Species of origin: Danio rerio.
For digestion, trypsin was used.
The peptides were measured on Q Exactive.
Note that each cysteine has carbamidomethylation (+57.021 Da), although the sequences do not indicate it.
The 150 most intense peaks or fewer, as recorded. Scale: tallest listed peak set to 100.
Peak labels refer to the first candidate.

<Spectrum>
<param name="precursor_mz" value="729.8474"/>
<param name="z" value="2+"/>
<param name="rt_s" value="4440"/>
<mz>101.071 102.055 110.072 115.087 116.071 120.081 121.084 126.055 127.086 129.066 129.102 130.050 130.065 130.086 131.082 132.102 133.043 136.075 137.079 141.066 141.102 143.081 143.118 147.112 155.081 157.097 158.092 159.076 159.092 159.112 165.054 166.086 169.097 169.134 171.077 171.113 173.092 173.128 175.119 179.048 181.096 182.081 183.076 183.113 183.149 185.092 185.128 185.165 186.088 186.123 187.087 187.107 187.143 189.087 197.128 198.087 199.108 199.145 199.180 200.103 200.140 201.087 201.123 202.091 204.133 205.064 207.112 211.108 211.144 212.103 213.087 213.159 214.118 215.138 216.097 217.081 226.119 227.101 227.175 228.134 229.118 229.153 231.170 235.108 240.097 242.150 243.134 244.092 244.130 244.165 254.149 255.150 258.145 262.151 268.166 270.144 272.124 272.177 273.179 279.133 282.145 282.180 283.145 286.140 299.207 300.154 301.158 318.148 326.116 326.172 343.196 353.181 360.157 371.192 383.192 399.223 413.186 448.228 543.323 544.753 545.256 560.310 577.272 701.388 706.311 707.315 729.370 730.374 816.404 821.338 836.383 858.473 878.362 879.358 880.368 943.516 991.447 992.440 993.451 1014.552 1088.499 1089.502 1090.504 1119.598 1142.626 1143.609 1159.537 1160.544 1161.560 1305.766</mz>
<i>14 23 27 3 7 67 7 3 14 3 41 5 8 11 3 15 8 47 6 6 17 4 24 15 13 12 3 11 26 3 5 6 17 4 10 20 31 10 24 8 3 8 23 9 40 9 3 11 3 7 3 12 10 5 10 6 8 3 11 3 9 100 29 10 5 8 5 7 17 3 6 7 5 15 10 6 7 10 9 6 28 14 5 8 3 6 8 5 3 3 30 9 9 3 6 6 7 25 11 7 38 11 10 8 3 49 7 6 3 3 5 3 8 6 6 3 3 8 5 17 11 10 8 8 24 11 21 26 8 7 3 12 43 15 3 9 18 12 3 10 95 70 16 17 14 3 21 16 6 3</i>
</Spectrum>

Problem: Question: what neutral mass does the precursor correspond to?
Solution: Using (m/z − 1.00728) × 2, the mass is 1457.680 Da.

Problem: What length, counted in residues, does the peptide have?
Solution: Residue count: 13.

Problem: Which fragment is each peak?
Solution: y(1) (175.119); y(2) (262.151); y(3) (448.228); y(4) (577.272); y(5) (706.311); y(6) (821.338); y(7) (878.362); y(8) (991.447); y(9) (1088.499); y(9)++ (544.753); y(10) (1159.537); b(2) (201.087); b(3) (300.154); b(4) (371.192); y(1)-NH3 (158.092); b(2)-H2O (183.076); b(3)-H2O (282.145); b(4)-H2O (353.181); a(1) (102.055); a(2) (173.092); a(4) (343.196); int(AVA) (242.150); int(VAP) (268.166); int(APL) (282.180); int(LGD) (286.140); int(PLGD) (383.192); imm(W) (159.092); b(2) isotope (202.091); b(3)-H2O isotope (283.145); b(3) isotope (301.158); y(9)++ isotope (545.256); y(5) isotope (707.315); y(7) isotope (879.358); y(7) 2nd isotope (880.368); y(9) isotope (1089.502); y(9) 2nd isotope (1090.504); y(10) isotope (1160.544)

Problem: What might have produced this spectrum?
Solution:
#1 EAVAPLGDEEWSR | 0.99